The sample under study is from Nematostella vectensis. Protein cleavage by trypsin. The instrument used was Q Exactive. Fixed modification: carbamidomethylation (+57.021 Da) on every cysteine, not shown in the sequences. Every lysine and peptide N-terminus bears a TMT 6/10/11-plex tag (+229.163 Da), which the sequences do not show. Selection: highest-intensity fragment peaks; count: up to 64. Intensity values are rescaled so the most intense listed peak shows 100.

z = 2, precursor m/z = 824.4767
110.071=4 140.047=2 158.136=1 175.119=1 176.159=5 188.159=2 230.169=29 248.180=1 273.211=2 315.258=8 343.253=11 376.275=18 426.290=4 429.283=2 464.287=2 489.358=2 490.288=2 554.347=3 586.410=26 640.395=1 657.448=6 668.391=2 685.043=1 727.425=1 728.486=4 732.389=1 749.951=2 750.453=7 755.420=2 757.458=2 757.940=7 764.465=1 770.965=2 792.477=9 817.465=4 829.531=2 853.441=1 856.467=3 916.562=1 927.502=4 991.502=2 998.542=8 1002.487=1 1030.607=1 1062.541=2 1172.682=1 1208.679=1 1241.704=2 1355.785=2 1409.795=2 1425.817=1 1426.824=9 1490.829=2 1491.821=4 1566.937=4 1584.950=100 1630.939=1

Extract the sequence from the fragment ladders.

At charge 2+, a precursor m/z of 824.4767 gives a neutral mass of 1646.939 Da.

y ions in order from the C-terminus, measured from water plus a proton (19.018):
y1 376.275: +357.257 = K(+229.16)
y2 489.358: +113.083 = L/I
y3 586.410: +97.052 = P
y4 657.448: +71.038 = A
y5 728.486: +71.038 = A
y6 829.531: +101.045 = T
y7 916.562: +87.031 = S
y8 1030.607: +114.045 = N
Beyond the last y ion, up to the whole peptide (MH+): 617.34 = a gap, left open

b series, N-terminal end first, starting from the mass of a proton (1.007):
b1 343.253: +342.246 = L/I with the terminal +229.16
b2 490.288: +147.035 = M(+15.99)
b4 732.389: +242.101 = a gap (could be N + Q, in either order)
b? 991.502: +259.113 = a gap (could be C(+57.02) + V, or M + Q, in either order)
b? 1062.541: +71.039 = A
Beyond the last b ion, up to the whole peptide (MH+, less water): 567.39 = a gap, left open

b 490.288 plus y 1030.607 differs from the neutral mass plus two protons by 128.06 = Q

Match = LM[Oxidation]QNSTAAPIK, mass (calc.) = 1646.943 Da. Caveat: nothing in these steps tells L from I.

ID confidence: 99%
Peak annotations: {"tag ion": 230.169, "a1": 315.258, "b1": 343.253, "y1": 376.275, "b2-64": 426.290, "y2": 489.358, "b2": 490.288, "b3-64": 554.347, "y3": 586.410, "y4": 657.448, "b4-64": 668.391, "y5": 728.486, "b4": 732.389, "b5-64": 755.420, "prec-64(2+)": 792.477, "y6": 829.531, "b6-64": 856.467, "y7": 916.562, "b7-64": 927.502, "b7": 991.502, "b8-64": 998.542, "y8": 1030.607, "b8": 1062.541, "b10-64": 1208.679, "y10-64": 1241.704}